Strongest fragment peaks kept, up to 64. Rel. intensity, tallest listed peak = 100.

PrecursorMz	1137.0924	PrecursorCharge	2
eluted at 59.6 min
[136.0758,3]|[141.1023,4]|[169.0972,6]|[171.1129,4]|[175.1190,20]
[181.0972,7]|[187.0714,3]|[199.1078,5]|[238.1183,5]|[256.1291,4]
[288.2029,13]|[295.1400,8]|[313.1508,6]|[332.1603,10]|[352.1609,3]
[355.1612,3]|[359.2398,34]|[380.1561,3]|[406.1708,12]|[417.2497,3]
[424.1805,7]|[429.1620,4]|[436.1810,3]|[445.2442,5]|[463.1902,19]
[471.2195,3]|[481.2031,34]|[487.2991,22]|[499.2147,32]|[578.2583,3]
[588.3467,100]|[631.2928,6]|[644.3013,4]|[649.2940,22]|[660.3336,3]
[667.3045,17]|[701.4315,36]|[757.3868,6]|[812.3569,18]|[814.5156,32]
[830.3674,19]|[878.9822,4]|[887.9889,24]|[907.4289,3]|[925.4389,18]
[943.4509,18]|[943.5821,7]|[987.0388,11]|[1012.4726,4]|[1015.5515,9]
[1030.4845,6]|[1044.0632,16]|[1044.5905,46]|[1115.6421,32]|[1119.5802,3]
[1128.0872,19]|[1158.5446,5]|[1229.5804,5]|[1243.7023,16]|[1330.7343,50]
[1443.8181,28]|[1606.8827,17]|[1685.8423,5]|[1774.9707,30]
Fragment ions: y1 175.1190, y2 288.2029, y3 359.2398, y4 487.2991, y5 588.3467, y6 701.4315, y7 814.5156, y10 1115.6421, y11 1243.7023, y12 1330.7343, y13 1443.8181, y14 1606.8827, y16 1774.9707, y16++ 887.9889, y18++ 987.0388, y19++ 1015.5515, y20++ 1044.0632, b2 187.0714, b6 499.2147, b8 667.3045, b9 830.3674, b10 943.4509, b11 1030.4845, b12 1158.5446, b13 1229.5804, b17 1685.8423, y16-H2O++ 878.9822, b5-H2O 380.1561, b6-H2O 481.2031, b7-H2O 578.2583, b8-H2O 649.2940, b9-H2O 812.3569, b10-H2O 925.4389, b11-H2O 1012.4726, a6 471.2195, prec-H2O++ 1128.0872, int(PA-CO) 141.1023, int(PA) 169.0972, int(PT-CO) 171.1129, int(PT-H2O) 181.0972, int(PT) 199.1078, int(GPT-H2O) 238.1183, int(GPT) 256.1291, int(GGPT) 313.1508, int(PAY) 332.1603, int(PAYL) 445.2442, int(PAYLSQ) 660.3336, imm Y 136.0758
Ranked matches:
  GEGGPTPAYLSQATELITQALR	99%
Mass error: +0.1 ppm | Cleavages seen: 17 of 21 | Neutral mass: 2272.170 Da

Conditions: The sample was prepared from Homo sapiens. These are HCD spectra.